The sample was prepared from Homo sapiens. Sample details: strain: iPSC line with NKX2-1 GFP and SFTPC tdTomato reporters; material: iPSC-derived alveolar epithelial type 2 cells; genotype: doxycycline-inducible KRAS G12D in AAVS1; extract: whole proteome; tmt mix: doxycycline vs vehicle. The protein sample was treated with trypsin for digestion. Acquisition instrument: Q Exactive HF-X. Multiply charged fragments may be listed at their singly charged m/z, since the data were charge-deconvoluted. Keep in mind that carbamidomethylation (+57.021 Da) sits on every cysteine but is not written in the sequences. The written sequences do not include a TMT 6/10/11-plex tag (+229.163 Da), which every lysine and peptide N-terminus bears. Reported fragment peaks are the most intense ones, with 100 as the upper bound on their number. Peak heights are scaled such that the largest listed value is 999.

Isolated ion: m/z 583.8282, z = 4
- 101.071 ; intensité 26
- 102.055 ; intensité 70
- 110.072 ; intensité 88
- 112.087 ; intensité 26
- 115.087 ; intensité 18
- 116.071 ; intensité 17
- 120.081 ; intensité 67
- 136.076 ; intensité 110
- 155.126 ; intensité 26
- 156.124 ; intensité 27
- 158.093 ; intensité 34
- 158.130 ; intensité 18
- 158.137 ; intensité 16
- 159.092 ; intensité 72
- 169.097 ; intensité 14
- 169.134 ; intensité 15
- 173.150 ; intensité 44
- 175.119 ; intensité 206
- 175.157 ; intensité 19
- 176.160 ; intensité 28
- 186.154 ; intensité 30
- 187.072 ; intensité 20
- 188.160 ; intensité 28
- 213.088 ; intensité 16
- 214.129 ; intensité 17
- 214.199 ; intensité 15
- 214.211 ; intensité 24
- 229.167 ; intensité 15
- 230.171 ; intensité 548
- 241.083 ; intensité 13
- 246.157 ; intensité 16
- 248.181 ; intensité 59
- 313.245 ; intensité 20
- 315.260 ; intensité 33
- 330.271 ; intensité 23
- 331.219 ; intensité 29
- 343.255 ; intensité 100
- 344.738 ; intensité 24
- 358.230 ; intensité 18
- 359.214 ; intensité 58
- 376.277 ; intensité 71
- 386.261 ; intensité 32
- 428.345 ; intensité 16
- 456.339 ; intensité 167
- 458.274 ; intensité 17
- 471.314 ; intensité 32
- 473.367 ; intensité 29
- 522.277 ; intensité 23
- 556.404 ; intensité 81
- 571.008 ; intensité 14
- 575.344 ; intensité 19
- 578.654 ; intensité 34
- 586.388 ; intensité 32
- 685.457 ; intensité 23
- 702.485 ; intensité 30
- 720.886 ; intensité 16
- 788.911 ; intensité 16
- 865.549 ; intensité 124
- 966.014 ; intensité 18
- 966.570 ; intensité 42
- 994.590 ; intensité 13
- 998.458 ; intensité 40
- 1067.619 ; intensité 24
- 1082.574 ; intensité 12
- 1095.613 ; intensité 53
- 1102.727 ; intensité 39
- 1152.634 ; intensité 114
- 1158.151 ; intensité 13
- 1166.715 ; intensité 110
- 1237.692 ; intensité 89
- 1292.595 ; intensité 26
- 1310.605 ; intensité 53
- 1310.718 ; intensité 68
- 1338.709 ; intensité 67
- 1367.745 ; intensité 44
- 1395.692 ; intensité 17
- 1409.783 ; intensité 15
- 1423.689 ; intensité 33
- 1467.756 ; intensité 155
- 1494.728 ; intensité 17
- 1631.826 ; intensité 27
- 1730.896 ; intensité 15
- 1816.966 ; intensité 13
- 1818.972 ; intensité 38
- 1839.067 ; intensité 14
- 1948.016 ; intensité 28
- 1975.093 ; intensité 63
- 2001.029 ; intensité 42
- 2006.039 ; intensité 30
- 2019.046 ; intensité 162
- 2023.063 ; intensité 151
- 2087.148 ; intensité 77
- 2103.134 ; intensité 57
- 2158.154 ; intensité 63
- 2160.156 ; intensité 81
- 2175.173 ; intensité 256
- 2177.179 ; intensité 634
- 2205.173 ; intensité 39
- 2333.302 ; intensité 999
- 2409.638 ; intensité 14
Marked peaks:
* 230.17 = tag ion
* 175.12 = y1
* 1467.76 = b8
* 865.55 = y5
* 1152.63 = b6
* 136.08 = imm Y
* 1237.69 = y8
* 2087.15 = b11
* 159.09 = imm W
* 102.06 = imm E
* 1310.72 = a7
* 1338.71 = b7
* 359.21 = b1
* 1095.61 = b5
* 966.57 = b4
* 158.09 = y1-NH3
* 586.39 = y3-NH3
* 702.49 = y4
* 331.22 = a1
* 112.09 = imm R-NH3
* 1067.62 = a5
* 685.46 = y4-NH3
* 522.28 = b2
* 246.16 = y2
* 994.59 = y6
Top hit: EYSKEGWEYVKAR
Confidence: confident
Theoretical neutral mass: 2331.2832 Da
Share of listed intensity explained: 31%
Cleavages seen: 10 of 12
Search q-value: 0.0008
Source protein: MICOS complex subunit MIC13 (MICOS13, Q5XKP0)
Position in protein: 104-116
Organism: Homo sapiens
Precursor neutral mass: 2331.284 Da
Order taken from the database: S3-K4, V10-K11